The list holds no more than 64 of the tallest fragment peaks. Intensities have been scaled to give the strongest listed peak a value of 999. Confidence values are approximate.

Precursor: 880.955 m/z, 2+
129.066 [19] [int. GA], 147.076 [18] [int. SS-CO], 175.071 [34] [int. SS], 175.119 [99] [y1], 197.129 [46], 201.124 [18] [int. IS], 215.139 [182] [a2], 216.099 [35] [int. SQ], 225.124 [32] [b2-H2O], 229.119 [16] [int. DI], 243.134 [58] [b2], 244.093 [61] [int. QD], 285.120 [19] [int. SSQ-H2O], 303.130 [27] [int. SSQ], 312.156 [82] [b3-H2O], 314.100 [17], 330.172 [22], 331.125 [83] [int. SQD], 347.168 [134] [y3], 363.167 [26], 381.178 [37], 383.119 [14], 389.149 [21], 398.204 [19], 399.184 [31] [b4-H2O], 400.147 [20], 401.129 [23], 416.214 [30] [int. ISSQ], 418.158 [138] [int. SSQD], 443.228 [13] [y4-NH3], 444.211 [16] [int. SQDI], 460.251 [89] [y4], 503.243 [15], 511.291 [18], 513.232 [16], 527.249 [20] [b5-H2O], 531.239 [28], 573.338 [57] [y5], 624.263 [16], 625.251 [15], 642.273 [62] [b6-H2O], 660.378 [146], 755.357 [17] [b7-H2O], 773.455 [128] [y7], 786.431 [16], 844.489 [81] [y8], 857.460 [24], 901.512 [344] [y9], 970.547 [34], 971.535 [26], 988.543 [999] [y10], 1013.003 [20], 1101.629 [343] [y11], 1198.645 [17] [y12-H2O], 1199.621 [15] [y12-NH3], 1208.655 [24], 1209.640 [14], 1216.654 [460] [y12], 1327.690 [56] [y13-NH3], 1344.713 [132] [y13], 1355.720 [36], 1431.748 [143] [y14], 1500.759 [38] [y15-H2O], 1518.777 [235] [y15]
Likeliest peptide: EISSQDISGALSLIGDR
Probability: 0.99
Lower-ranked matches: none in contention
Formula: C73H125N21O29; Intensity explained: 86%; Bonds covered: 13 of 16; Precursor neutral mass: 1759.895 Da; Residues whose order the peaks leave open: E1-I2, L11-S12, G15-D16

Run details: The study's record names Spodoptera frugiperda and Trichoplusia ni. Conditions of this sample: strain: High Five; material: cells; extract: tryptic peptides, high pH reversed-phase prefractionated; method: MaxQuant Andromeda peak list, HCD FTMS. Proteins were digested with trypsin. The software merged each recognised isotope cluster into one peak at charge 1.